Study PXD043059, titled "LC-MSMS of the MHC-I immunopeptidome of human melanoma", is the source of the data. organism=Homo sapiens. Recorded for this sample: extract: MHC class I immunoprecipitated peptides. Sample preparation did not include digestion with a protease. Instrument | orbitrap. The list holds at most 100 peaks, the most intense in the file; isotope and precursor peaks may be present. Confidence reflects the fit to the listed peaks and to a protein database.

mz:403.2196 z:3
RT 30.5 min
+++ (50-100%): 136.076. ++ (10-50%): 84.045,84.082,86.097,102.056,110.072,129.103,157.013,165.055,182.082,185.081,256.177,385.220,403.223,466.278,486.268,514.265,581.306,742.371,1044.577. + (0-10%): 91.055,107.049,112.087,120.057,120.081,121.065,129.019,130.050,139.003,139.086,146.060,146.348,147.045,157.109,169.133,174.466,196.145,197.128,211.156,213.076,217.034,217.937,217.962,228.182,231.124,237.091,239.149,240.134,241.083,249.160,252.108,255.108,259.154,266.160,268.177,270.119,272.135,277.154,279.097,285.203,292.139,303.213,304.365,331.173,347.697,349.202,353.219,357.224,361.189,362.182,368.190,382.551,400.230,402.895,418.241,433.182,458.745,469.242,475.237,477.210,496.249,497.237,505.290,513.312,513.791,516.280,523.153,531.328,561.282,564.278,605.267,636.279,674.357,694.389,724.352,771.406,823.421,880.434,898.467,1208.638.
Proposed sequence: RVEELDRKY (confident)
Chemical formula: C52H86N16O17
Calculated mass: 1206.6357 Da
Error: +1.1 ppm
Explained intensity: 69%
Bond coverage: 7 of 8
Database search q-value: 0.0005
Protein: Structural maintenance of chromosomes protein 3 (SMC3, Q9UQE7)
Protein positions: 447-455
Fragment ions: 182.08 = y1; 466.28 = y3; 581.31 = y4; 694.39 = y5; 347.70 = y5^2+; 823.42 = y6; 256.18 = b2; 385.22 = b3; 514.27 = b4; 742.37 = b6; 898.47 = b7; 513.79 = b8^2+; 564.28 = y4-NH3; 239.15 = b2-NH3; 368.19 = b3-NH3; 496.25 = b4-H2O; 497.24 = b4-NH3; 724.35 = b6-H2O; 228.18 = a2; 357.22 = a3; 486.27 = a4; 403.22 = precursor^3+; 272.14 = internal DR; 285.20 = internal RK; 400.23 = internal DRK; 513.31 = internal LDRK; 84.05 = immonium E-H2O; 84.08 = immonium K-NH3; 86.10 = immonium L/I; 102.06 = immonium E; 112.09 = immonium R-NH3; 136.08 = immonium Y